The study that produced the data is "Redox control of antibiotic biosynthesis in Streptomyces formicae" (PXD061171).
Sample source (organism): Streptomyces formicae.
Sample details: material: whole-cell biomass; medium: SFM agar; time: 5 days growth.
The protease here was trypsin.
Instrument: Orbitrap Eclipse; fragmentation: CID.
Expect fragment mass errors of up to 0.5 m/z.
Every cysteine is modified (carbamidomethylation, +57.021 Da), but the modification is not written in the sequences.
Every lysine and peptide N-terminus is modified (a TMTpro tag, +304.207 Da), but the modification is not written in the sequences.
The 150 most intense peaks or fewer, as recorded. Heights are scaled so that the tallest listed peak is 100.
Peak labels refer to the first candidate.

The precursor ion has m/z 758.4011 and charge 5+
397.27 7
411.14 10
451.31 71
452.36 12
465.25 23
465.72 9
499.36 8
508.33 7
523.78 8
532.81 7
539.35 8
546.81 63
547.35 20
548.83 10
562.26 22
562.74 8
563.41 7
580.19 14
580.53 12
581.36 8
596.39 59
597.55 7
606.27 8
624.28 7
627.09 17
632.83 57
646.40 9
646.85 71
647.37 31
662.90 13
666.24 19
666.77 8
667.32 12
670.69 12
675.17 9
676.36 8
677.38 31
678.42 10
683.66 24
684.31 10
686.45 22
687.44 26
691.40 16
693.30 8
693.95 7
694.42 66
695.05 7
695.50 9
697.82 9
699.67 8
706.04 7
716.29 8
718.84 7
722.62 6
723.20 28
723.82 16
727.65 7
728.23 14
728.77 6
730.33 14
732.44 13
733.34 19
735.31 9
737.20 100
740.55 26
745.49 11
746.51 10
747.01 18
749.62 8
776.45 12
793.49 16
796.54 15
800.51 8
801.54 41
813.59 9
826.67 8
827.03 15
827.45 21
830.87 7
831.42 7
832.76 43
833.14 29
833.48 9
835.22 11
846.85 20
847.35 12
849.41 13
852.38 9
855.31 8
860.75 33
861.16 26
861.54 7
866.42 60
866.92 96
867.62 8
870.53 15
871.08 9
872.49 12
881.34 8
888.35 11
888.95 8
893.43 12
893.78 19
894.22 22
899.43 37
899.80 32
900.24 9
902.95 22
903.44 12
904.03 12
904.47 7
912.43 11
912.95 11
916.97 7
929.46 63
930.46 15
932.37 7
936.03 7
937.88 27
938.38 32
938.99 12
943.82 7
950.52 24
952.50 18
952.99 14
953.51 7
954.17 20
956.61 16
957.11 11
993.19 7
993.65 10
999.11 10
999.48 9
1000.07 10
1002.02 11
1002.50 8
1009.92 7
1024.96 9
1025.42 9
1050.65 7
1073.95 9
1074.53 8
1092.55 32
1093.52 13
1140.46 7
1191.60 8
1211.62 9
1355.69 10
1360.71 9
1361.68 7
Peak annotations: 451.31 y1 +K, 580.19 y2 +E, 694.42 y3 +N, 793.49 y4 +V, 397.27 y4++, 632.83 y15+++, 832.76 y21+++, 866.42 y22+++ +T, 899.80 y23+++ +V, 539.35 b2 +YA, 686.45 b3 +F, 872.49 b5 +AD, 929.46 b6 +G, 1092.55 b7 +Y, 1191.60 b8 +V, 1024.96 b16++, 1074.53 b7-H2O, 452.36 y1 isotope, 930.46 b6 isotope, 1093.52 b7 isotope
Best match: YAFADGYVTGNQTSIRPYTSGSLIGAVNEK (firm)
Modified residues: only the fixed ones
Formula: C157[13C]14H265N39[15N]4O53
Theoretical neutral mass: 3786.9714 Da
Precursor error: -0.6 ppm
Intensity explained: 22%
Cleavages seen: 13 of 29
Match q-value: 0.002
Measured neutral mass: 3786.969 Da